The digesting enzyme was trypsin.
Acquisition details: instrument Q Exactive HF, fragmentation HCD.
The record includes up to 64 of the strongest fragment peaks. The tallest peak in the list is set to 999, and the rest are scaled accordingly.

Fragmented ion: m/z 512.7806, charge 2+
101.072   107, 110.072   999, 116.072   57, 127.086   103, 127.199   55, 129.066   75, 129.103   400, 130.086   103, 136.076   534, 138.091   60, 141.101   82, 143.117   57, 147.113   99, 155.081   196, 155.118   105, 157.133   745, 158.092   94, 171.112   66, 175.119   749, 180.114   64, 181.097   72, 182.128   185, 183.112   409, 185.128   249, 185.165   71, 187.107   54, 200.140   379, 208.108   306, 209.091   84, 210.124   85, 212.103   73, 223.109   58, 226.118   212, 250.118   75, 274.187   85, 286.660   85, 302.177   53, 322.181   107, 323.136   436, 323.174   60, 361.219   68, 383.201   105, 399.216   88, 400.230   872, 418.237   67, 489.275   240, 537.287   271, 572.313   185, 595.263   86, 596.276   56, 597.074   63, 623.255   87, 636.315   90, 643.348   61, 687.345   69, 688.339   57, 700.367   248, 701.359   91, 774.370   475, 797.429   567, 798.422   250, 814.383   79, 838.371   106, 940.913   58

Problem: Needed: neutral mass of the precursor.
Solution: 1023.547 Da. Working: subtract the proton mass 1.00728 from the m/z, then multiply by 2.

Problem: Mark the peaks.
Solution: {"y1 +R": 175.12, "y2 +V": 274.19, "y3 +S": 361.22, "y4 +G": 418.24, "y6 +PQ": 643.35, "y6 2+": 322.18, "y7 +G": 700.37, "y8 +P": 797.43, "y8 2+": 399.22, "y1-NH3": 158.09, "y4-H2O": 400.23, "b2-H2O": 210.12, "a1": 101.07, "a2": 200.14}

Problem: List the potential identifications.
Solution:
1. QVPGPQGSVR | 99%

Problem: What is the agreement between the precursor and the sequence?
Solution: m/z calculated: 512.7803. Resulting error: +0.5 ppm.

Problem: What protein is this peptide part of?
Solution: Uncharacterized protein (PTTT1_LOCUS14790, A0A8J9X227), residues 21 to 30.

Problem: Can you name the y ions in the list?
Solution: y1, y2, y3, y4, y6, y7 and y8.

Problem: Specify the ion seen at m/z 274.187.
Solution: The ion y2 accounts for m/z 274.187: the last 2 residues (VR), charge 1+.